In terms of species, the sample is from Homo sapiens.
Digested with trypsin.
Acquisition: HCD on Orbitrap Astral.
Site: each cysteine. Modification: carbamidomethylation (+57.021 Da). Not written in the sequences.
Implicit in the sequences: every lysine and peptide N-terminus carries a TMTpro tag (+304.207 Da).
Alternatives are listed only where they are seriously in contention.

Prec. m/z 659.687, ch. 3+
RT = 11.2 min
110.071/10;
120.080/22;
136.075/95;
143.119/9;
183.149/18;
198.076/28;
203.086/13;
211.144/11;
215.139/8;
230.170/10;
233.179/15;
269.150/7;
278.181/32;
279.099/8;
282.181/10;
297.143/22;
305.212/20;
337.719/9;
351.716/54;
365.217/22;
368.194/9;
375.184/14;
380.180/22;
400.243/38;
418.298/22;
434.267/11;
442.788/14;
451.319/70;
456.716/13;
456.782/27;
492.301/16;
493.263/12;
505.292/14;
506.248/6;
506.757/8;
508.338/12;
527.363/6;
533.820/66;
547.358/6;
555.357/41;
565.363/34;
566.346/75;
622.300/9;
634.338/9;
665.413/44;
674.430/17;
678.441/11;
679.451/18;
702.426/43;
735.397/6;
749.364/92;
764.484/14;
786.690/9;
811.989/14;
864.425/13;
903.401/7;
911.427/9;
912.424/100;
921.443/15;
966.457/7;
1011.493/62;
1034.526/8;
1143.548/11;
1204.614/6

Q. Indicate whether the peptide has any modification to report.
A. Nope.

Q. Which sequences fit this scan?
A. EAEDYVMAVVDK [secure, 99%]

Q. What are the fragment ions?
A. Imm-Y at 136.075; tag ion at 305.212; y1 at 451.319; b2 at 505.292; y2 at 566.346; b3 at 634.338; y3 at 665.413; b4 at 749.364; y4 at 764.484; b5 at 912.424; b6 at 1011.493